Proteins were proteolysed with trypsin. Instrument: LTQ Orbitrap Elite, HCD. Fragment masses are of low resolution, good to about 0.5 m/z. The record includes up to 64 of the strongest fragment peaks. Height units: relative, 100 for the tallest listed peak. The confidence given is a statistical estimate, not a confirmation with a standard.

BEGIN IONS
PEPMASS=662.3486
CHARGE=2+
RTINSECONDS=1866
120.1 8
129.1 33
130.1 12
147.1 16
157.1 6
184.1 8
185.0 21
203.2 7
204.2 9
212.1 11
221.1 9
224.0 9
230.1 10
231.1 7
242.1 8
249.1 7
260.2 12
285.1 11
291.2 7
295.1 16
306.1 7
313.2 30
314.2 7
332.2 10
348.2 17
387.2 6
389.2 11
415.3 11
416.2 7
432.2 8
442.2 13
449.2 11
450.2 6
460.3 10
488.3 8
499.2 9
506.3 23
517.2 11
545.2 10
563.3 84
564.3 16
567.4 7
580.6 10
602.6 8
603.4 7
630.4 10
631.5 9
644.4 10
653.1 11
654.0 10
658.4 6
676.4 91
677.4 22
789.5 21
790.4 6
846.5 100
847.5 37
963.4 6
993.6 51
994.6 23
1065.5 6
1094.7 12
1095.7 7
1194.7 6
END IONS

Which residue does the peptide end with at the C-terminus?
K (lysine).

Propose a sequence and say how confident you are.
- AGTTFGILGGTGSGK	very high, 99%

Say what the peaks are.
y1 = 147.1, y2 = 204.2, y3 = 291.2, y4 = 348.2, y5 = 449.2, y6 = 506.3, y7 = 563.3, y8 = 676.4, y9 = 789.5, y10 = 846.5, y11 = 993.6, y12 = 1094.7, b2 = 129.1, b3 = 230.1, y5-NH3 = 432.2, y7-H2O = 545.2, y8-H2O = 658.4, b3-H2O = 212.1, b4-H2O = 313.2, b5-H2O = 460.3, b6-H2O = 517.2, b7-H2O = 630.4, Imm-F = 120.1, y7 isotope = 564.3, y8 isotope = 677.4, y10 isotope = 847.5, y11 isotope = 994.6, y12 isotope = 1095.7

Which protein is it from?
ABC transporter related (Ccel_1769, B8I2X7, Ruminiclostridium cellulolyticum), residues 383 to 397.

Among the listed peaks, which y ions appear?
y1, y2, y3, y4, y5, y6, y7, y8, y9, y10, y11 and y12.

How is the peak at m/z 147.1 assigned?
m/z 147.1, ion y1, the last residue (K), charge 1+.

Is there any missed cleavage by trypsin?
No site was missed.